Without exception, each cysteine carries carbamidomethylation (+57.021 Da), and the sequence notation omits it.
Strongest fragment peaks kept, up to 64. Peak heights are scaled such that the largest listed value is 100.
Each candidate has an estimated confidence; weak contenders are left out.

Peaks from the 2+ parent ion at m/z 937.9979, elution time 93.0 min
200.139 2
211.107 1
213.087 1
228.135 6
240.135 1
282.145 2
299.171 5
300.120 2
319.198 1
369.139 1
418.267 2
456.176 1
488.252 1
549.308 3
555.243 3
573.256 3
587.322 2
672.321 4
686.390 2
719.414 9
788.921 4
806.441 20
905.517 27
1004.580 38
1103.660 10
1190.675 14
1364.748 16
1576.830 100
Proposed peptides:
- NLAPDSSSVVVSGLMVATK, probability 99%
Theoretical neutral mass: 1873.9819 Da
Matched intensity: 94%
Protein match: Fibronectin (FN1, P02751)
Organism: Homo sapiens
Neutral mass: 1873.981 Da
Order not shown by the fragments: N1-L2, P4-D5, G13-L14, A17-K19
What each peak is: 200.139 a2, 211.107 b2-NH3, 213.087 PD internal, 228.135 b2, 282.145 b3-NH3, 299.171 b3, 300.120 PDS internal, 319.198 y3, 418.267 y4, 549.308 y5, 573.256 PDSSSV internal, 719.414 y7, 788.921 y16^2, 806.441 y8, 905.517 y9, 1004.580 y10, 1103.660 y11, 1190.675 y12, 1364.748 y14, 1576.830 y16

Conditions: Species: Homo sapiens. The study asks whether the tumor extracellular matrix directly educates tumor-associated macrophage phenotypes in ovarian cancer omental metastasis. Patient metastatic tissues were decellularized, and their ECM composition was profiled by ECM-focused proteomics; these profiles were grouped into ECM composition groups and related to disease score and immune cell counts. Monocytes were then cultured on the decellularized tissues. Protein digestion was performed with trypsin. Note that the instrument was Q Exactive.